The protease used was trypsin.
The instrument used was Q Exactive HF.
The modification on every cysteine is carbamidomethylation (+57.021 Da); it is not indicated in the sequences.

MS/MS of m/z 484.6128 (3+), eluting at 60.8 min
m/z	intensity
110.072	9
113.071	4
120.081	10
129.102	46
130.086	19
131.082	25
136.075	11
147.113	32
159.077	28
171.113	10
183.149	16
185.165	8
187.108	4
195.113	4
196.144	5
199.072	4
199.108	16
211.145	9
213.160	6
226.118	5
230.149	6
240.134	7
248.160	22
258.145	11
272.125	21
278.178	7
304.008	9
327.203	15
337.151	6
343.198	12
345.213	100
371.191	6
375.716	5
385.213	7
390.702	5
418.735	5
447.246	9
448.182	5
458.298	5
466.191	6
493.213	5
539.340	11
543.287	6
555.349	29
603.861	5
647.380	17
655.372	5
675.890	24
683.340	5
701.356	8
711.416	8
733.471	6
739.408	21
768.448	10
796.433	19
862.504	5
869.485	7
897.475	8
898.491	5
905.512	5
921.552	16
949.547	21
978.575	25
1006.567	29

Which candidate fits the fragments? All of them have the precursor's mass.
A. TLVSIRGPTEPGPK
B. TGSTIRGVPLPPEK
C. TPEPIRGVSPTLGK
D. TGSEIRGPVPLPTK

D, sequence TGSEIRGPVPLPTK. Matched b and y fragment ions: 2 for A, 7 for B, 3 for C and 13 for D.

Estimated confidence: 99%
Assigned peaks: y1 147.113, y2 248.160, y3 345.213, y4 458.298, y5 555.349, y5++ 278.178, y10++ 539.340, y11++ 603.861, y12++ 647.380, y13++ 675.890, b2 159.077, b7 701.356, b9 897.475, y1-H2O 129.102, y1-NH3 130.086, y2-H2O 230.149, y3-H2O 327.203, b7-H2O 683.340, b8-H2O++ 390.702, a2 131.082, a9 869.485, internal-PT-CO 171.113, internal-PL-CO 183.149, internal-PT 199.108, internal-PL 211.145